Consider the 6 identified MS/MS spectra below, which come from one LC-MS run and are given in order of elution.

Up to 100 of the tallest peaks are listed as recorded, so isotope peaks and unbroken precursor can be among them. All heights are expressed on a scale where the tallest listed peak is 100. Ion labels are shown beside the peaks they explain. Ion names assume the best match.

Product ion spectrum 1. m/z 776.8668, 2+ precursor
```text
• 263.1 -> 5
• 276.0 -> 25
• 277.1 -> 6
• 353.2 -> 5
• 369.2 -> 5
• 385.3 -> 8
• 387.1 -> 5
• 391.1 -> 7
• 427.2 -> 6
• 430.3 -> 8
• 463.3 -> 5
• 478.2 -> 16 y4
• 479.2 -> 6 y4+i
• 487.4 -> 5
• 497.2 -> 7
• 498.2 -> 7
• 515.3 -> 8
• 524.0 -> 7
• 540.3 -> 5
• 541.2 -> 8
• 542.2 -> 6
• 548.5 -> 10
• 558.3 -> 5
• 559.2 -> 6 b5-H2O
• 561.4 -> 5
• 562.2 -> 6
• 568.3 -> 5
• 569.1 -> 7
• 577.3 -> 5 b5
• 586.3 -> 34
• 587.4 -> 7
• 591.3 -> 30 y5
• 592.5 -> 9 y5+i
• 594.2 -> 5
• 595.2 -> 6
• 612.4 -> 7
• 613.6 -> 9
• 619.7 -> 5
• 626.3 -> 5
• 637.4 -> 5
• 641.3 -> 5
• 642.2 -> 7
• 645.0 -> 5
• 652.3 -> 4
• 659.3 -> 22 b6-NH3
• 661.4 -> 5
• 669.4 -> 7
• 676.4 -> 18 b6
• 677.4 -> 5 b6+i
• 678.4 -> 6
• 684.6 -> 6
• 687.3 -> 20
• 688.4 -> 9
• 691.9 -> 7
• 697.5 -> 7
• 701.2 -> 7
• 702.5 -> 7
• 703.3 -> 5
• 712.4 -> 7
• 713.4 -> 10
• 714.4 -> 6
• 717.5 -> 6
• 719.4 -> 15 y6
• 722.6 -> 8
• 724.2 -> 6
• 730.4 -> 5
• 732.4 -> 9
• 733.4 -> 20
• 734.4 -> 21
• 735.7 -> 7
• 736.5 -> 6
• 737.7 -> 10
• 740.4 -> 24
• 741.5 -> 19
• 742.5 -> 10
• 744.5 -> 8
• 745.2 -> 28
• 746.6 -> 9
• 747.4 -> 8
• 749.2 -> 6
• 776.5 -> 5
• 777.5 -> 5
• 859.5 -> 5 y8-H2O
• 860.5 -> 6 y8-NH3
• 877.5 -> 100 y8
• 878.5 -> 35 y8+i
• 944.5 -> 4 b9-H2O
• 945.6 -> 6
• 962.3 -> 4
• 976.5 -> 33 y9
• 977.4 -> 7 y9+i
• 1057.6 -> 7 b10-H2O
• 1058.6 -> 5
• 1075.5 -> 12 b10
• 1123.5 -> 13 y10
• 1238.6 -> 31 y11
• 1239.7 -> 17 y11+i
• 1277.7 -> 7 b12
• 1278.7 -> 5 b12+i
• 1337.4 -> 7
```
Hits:
  TNVDM[Oxidation]VTGQLSDTR, probability 0.98
Neutral mass: 1551.719 Da; Order not fixed by the main ion series: T1-V3, T7-G8, S11-D12, T13-R14

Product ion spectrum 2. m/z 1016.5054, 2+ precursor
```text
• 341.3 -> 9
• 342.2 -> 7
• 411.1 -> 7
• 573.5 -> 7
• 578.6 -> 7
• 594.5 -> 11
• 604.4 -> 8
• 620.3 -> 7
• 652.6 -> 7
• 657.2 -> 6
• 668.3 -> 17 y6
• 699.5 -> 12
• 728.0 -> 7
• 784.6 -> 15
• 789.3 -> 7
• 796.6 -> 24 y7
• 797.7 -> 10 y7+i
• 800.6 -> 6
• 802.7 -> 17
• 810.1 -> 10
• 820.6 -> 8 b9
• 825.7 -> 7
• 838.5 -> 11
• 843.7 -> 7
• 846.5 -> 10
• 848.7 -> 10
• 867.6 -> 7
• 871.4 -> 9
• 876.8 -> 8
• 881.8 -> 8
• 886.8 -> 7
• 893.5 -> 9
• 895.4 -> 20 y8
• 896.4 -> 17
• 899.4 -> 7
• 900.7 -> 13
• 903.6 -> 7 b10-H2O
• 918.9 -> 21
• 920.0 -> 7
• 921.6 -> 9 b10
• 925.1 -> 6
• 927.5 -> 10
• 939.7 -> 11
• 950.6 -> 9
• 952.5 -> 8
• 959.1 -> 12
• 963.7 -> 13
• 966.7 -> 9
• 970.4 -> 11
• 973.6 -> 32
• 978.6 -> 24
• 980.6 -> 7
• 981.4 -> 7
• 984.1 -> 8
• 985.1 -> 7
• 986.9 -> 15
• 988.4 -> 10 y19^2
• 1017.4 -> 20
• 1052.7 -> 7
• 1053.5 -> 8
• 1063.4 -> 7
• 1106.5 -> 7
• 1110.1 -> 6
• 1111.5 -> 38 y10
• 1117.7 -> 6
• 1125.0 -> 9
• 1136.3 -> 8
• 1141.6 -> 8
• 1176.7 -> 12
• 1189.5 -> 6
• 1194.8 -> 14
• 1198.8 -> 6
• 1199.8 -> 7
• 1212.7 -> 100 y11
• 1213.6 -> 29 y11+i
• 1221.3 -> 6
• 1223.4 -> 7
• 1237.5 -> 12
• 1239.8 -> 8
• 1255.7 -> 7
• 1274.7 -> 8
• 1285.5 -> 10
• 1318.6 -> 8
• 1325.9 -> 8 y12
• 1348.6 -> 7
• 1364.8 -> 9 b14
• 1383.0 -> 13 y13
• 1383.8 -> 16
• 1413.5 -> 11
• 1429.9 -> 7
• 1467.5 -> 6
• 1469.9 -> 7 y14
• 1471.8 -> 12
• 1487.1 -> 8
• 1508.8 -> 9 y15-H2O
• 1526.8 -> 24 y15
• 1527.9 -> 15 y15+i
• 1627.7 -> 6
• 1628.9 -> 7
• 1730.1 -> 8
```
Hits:
  GFSLTGSGITTDVQTSYAAR, probability 0.99
Neutral mass: 2030.996 Da; Order not fixed by the main ion series: F2-T5, T11-D12, T15-R20

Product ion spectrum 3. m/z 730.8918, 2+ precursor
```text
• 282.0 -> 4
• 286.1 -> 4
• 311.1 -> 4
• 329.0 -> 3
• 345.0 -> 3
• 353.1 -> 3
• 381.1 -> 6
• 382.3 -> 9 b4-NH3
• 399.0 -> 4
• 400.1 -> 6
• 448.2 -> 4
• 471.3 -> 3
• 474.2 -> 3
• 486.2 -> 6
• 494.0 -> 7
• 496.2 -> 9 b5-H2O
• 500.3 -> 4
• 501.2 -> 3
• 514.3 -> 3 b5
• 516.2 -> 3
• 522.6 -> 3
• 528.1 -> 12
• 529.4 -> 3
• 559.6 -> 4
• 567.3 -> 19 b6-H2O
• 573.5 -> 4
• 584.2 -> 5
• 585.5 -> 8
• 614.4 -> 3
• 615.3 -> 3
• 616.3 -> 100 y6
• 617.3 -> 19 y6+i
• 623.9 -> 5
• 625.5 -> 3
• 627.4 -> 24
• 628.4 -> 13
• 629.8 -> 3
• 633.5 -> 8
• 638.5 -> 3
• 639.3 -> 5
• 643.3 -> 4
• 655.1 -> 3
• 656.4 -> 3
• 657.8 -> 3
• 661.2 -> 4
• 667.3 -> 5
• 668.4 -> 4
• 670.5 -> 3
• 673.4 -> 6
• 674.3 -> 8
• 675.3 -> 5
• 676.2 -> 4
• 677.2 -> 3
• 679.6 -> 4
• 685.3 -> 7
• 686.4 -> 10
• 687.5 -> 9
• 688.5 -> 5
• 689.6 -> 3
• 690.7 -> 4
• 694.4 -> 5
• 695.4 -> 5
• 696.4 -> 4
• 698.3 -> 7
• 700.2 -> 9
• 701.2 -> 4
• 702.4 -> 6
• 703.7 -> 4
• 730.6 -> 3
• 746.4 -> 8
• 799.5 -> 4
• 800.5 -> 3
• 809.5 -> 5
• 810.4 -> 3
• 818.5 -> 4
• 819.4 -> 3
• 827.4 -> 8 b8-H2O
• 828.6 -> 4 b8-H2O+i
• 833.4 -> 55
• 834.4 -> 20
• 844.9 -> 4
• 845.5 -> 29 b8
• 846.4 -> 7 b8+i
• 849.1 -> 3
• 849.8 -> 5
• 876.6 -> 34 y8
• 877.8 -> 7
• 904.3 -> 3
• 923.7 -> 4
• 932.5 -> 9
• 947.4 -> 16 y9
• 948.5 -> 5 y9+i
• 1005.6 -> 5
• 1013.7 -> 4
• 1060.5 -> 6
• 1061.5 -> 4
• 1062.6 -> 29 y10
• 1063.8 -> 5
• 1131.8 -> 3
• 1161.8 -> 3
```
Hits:
  EVAVDAFLPATTAR, probability 0.98
Neutral mass: 1459.769 Da; Order not fixed by the main ion series: E1-V4, F7-L8, P9-R14

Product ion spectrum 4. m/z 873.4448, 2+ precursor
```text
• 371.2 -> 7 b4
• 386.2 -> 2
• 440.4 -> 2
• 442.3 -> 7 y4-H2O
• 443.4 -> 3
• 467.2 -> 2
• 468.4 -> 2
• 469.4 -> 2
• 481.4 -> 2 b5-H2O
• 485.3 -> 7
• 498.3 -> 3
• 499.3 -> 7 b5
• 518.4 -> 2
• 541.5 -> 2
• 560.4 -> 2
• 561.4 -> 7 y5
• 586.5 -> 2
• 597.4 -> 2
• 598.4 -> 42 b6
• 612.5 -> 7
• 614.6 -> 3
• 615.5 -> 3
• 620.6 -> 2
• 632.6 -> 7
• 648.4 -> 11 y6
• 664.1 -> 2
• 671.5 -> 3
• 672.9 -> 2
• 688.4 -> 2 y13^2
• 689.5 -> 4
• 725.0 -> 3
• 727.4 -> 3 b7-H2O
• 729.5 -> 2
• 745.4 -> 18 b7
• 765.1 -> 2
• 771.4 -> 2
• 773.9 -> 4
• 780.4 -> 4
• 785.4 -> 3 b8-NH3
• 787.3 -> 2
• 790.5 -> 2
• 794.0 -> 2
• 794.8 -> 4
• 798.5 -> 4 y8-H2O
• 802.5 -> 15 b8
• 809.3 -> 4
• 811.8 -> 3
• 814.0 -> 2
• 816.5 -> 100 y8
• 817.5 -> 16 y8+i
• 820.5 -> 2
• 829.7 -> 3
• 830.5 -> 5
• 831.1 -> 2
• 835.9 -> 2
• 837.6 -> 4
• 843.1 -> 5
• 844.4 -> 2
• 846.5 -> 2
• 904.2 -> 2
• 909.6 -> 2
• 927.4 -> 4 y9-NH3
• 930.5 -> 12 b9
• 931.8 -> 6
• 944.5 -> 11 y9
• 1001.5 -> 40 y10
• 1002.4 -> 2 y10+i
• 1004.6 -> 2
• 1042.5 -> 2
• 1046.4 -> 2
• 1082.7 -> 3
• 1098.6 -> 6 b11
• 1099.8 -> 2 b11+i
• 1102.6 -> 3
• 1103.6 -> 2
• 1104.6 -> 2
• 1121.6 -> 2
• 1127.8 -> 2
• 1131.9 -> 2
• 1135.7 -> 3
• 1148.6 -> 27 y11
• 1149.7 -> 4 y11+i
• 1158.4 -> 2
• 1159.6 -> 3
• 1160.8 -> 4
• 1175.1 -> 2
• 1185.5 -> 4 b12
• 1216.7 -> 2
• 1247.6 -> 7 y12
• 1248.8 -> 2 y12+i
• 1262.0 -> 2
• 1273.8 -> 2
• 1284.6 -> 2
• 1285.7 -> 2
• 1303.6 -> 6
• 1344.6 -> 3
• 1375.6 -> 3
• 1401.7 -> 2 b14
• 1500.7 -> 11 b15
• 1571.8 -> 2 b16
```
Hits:
  [Acetyl]-ASGLQVFGQPASTDVAR, probability 0.99
Neutral mass: 1744.875 Da; Order not fixed by the main ion series: A1-L4, P10-A11, T13-D14

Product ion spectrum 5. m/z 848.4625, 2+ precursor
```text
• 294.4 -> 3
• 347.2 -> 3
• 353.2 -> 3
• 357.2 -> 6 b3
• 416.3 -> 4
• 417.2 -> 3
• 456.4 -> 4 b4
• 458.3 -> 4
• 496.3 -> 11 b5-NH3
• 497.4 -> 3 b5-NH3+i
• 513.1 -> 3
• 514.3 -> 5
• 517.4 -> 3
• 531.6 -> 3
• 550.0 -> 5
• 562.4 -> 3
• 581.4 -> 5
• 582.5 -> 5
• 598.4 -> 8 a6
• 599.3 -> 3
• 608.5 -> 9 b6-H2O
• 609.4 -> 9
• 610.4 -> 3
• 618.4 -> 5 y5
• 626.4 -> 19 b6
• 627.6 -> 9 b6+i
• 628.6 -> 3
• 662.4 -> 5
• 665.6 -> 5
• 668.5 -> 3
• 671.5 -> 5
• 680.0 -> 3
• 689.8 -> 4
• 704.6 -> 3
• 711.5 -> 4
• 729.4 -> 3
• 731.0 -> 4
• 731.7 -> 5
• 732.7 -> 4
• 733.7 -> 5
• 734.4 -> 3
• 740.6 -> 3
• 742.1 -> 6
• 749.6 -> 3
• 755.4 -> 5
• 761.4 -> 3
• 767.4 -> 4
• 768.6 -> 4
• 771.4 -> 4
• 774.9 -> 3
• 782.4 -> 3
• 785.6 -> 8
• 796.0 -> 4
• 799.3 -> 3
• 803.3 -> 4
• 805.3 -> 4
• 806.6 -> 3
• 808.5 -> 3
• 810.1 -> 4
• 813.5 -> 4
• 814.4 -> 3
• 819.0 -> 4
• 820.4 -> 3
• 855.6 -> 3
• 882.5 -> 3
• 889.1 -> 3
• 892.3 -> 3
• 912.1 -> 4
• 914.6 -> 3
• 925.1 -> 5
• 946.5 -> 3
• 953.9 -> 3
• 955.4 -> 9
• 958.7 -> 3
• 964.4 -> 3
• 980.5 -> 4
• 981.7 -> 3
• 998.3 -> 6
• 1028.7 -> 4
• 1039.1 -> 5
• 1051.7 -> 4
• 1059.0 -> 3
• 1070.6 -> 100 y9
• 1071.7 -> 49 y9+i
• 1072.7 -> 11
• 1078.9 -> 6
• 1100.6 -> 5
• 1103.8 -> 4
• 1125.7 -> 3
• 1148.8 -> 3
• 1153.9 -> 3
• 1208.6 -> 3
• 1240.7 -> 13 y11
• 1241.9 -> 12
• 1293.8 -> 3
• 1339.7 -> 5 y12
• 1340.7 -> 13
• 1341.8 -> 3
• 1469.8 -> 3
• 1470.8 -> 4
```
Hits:
  NLEVGIPELLENDIK, probability 0.90
Neutral mass: 1694.910 Da; Order not fixed by the main ion series: N1-E3, G5-I6, P7-L10, E11-K15

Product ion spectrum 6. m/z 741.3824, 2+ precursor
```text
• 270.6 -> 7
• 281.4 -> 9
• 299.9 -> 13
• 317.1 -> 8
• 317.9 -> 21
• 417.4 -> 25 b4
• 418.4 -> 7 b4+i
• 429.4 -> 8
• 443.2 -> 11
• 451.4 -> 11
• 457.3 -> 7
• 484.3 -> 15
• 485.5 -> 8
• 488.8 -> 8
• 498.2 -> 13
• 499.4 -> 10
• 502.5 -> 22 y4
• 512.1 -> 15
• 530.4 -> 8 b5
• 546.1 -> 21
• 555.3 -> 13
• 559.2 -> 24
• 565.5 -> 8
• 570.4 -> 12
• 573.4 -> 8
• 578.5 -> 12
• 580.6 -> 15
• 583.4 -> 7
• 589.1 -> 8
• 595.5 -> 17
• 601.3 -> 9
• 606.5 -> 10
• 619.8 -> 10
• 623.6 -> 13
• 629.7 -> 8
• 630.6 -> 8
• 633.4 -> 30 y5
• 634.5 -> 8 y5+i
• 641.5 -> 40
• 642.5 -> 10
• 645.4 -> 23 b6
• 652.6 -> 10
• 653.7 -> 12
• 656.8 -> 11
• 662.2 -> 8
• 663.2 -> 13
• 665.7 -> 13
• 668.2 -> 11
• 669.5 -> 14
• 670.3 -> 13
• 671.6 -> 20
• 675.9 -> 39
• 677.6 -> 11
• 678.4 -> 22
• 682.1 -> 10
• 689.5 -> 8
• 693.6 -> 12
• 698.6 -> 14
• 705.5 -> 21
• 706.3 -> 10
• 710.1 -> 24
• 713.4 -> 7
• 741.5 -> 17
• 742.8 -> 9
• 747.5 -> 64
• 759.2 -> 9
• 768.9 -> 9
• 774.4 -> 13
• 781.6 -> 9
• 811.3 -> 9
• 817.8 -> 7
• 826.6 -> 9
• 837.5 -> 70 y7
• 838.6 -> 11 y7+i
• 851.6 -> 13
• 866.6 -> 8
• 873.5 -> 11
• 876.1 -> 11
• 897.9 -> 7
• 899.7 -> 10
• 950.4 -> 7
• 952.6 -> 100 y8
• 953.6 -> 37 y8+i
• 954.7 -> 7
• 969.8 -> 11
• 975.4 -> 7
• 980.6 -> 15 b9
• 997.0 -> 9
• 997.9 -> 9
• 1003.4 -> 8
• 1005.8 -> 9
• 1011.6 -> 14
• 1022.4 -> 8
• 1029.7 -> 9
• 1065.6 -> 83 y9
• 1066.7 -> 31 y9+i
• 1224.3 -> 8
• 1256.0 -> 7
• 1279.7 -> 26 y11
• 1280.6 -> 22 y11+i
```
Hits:
  TTDVLDGFMELLK, probability 0.99
Neutral mass: 1480.750 Da; Order not fixed by the main ion series: D3-V4, G7-F8, E10-K13

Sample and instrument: The study's record names Triticum aestivum and [Pennisetum] glaucum subsp. monodii. Comparative physiological and proteomic study of drought stress responses in drought-tolerant and susceptible genotypes of pearl millet (843-22B, ICTP8203) and wheat (White Fife, TRI 5630). Roots, leaves and seeds were collected from well-watered control and drought-stressed plants with four biological replicates per condition to define stay-green and senescence proteome signatures. Sample conditions: extract: total protein, SDS-PAGE pre-fractionated, in-gel tryptic digest. Protease: trypsin. Mass spectrometer LTQ Orbitrap Elite, fragmentation CID. Fragment m/z values are accurate only to about 0.5.